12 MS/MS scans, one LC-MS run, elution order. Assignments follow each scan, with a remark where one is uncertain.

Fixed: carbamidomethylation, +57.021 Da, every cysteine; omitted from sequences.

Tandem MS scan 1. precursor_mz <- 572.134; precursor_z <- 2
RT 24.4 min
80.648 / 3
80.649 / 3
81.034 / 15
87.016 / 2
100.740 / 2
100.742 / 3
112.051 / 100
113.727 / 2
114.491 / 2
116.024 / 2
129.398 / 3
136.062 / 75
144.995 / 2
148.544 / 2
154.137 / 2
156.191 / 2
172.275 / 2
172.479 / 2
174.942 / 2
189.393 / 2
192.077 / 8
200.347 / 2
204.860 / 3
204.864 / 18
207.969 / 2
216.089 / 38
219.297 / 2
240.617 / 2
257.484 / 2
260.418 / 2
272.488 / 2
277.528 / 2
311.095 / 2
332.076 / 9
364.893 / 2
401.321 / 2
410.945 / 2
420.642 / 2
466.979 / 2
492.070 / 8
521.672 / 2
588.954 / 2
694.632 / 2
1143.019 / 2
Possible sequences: unassigned

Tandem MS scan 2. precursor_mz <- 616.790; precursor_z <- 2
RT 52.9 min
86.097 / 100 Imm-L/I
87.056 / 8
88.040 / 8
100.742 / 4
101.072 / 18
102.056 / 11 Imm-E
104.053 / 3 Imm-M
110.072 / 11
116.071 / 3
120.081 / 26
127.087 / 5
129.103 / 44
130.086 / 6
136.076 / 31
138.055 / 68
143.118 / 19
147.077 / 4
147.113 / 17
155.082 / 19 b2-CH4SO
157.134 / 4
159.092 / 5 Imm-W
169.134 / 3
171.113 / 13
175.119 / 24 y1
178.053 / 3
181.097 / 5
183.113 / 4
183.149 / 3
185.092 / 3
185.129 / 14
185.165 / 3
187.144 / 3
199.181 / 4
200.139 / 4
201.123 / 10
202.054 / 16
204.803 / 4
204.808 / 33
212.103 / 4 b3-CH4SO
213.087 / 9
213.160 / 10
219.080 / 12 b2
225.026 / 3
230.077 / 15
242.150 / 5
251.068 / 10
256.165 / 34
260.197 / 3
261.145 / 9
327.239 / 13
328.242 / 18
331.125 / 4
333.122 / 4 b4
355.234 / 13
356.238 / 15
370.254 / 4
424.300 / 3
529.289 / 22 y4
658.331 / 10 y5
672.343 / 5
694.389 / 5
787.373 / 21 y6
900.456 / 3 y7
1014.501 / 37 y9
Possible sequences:
  AM(ox)GGIEEPAWR, good, 90%
Order taken from the database: A1-M2, P8-W10

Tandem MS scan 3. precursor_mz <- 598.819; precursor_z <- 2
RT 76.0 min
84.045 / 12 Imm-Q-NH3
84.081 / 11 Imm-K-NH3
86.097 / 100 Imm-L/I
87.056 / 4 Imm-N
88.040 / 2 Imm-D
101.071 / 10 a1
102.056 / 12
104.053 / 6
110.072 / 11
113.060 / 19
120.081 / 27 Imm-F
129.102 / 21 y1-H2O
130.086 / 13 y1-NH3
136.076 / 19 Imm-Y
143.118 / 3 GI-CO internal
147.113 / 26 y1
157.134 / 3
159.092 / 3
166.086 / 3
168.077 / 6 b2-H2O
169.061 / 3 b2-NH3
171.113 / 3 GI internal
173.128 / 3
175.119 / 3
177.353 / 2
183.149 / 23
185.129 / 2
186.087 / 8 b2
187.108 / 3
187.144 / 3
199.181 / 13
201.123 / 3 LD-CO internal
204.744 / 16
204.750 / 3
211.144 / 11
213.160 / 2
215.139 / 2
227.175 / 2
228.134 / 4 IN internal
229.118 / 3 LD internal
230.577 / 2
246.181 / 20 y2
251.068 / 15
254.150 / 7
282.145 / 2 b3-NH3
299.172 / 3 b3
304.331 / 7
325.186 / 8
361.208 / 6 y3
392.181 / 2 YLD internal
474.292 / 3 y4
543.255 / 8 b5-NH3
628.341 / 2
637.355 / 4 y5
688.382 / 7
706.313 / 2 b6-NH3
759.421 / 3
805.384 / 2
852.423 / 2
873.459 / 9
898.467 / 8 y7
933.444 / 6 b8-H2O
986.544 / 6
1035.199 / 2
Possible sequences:
  QGINFYLDVK, firm, 99%
Order taken from the database: Q1-G2, N4-F5

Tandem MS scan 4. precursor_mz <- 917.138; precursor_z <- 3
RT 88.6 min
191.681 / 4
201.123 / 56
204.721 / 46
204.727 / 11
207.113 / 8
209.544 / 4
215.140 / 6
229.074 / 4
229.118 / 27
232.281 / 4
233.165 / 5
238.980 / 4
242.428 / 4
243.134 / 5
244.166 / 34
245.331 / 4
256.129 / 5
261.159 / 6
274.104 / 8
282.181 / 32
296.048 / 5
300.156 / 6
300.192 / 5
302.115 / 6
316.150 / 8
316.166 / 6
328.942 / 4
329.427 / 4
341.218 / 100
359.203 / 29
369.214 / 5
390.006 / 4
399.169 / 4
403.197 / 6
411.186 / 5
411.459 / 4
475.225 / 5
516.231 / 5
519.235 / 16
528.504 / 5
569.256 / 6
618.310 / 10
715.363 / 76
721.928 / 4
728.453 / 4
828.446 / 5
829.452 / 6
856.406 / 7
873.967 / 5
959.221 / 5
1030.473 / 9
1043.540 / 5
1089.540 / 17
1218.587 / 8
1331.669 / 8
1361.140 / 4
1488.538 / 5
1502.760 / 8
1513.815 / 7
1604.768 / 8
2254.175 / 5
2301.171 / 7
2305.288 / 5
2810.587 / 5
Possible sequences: unknown

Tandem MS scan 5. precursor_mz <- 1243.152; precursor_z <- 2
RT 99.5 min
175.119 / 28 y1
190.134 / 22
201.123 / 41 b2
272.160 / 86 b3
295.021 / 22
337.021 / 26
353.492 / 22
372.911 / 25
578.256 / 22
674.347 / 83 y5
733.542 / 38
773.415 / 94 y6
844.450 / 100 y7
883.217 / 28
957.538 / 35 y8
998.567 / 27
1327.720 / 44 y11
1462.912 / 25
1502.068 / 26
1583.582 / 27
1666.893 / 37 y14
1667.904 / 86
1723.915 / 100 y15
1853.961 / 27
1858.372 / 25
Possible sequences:
  SIALTM(ox)EGPLEEQLLAVQELER, good, 90%
Order taken from the database: S1-I2, L4-E7, P9-E11, E12-L14, Q18-E21

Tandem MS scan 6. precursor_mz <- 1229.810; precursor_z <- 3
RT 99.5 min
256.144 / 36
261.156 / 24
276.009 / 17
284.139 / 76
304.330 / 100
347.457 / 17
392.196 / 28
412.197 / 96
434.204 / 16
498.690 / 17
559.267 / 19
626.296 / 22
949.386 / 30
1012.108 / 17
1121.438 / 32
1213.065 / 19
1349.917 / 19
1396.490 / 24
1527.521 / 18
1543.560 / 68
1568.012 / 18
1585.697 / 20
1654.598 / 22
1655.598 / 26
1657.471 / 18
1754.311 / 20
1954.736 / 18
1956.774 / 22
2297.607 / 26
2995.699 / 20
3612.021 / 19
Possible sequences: unidentified

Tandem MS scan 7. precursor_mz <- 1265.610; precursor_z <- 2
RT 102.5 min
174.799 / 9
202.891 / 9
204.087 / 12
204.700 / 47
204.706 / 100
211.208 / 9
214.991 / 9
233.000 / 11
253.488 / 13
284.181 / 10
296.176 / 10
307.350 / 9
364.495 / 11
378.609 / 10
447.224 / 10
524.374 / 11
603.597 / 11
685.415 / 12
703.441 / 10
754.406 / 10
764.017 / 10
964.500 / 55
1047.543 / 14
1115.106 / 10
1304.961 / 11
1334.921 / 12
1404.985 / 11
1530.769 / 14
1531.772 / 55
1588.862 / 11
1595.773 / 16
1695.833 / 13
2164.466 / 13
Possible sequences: unassigned

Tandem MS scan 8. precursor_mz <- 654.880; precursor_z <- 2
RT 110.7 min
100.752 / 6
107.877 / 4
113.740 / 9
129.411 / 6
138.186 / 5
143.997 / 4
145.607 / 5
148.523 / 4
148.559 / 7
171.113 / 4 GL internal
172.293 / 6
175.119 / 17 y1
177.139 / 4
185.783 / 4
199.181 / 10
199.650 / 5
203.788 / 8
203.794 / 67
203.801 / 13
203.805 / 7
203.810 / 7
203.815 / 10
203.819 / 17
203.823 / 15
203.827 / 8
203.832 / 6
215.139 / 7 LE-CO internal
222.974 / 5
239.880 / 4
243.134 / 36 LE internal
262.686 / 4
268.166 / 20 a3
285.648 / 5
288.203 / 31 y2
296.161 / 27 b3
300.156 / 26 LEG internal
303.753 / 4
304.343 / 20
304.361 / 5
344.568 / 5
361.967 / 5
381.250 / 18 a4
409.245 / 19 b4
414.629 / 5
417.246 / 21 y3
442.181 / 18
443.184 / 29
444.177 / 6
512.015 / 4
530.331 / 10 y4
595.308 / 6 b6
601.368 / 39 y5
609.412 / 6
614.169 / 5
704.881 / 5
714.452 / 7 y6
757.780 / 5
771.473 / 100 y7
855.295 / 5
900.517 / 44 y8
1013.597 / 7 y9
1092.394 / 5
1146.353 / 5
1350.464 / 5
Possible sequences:
  (pyro)-QAILEGLAIELR, firm, 99%
Order taken from the database: Q1-I3

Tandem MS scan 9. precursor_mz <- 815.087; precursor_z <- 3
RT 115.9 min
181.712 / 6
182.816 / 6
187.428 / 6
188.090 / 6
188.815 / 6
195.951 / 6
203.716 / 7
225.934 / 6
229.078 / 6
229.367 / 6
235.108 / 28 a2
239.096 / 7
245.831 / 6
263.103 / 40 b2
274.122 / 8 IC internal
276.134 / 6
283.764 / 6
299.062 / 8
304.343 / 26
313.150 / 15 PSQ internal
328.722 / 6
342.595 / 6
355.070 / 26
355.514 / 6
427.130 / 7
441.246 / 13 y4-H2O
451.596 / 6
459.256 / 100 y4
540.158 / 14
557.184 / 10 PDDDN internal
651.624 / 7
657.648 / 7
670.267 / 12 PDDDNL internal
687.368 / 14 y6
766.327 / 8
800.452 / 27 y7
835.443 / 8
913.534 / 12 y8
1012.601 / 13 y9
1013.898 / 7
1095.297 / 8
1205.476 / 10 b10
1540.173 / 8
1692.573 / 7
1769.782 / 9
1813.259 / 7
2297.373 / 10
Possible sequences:
  DFICLPDDDNLLVILDIPSQK, good, 90%
Order taken from the database: D1-F2, I3-N10, D16-I17, P18-K21

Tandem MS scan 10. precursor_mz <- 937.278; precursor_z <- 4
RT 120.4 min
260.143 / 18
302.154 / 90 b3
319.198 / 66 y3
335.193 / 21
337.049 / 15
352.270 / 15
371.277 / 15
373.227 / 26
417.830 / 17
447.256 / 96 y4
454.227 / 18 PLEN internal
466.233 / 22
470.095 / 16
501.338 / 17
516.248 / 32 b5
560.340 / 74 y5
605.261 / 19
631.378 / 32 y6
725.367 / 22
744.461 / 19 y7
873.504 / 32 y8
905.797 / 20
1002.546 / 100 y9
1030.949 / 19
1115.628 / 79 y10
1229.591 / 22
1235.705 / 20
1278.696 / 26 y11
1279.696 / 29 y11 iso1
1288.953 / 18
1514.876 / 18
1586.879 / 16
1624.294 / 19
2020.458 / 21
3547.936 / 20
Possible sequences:
  MGLVDGLVKPLGPGLKPPLENTLQYLEEIAIQTAK, good, 90%
Order taken from the database: M1-L3, V4-D5, G6-Q24, T33-K35

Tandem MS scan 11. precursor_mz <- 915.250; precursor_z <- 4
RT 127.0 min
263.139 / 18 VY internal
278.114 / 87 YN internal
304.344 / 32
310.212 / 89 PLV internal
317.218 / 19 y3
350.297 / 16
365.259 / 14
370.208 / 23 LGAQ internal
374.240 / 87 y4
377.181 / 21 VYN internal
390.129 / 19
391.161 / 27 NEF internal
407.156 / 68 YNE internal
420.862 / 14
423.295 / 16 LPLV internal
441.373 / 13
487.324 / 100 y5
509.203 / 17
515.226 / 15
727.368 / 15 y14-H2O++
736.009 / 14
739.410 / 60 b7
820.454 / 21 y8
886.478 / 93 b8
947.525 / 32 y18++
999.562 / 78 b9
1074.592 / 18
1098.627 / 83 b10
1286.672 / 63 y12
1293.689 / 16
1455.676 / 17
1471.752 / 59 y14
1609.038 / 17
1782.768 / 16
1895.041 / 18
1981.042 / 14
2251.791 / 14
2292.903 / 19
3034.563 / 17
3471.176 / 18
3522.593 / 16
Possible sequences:
  ILGAQQQFIVYNEFLPLVLGQHTIDAFDLGLGK, good, 90%
Order taken from the database: I1-Q7, Y11-L15, P16-L19, G20-Q21, H22-D25, A26-D28, L31-K33

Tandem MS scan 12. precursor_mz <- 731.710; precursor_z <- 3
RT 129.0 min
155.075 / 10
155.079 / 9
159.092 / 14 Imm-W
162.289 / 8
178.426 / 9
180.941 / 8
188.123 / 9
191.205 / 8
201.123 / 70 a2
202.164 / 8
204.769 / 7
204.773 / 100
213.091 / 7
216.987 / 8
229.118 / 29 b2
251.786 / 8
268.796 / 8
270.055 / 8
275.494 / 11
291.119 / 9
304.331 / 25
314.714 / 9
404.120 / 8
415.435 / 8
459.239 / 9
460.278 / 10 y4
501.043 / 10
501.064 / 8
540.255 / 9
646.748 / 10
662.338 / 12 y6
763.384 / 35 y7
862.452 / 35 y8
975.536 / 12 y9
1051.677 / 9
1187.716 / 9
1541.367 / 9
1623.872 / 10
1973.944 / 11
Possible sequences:
  DLTSWINGIM(ox)ALVTSDELAK, good, 90%
Order taken from the database: D1-L2, T3-A11, S15-D16, E17-K20

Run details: The protein sample was treated with trypsin for digestion. The instrument in this experiment was Q Exactive.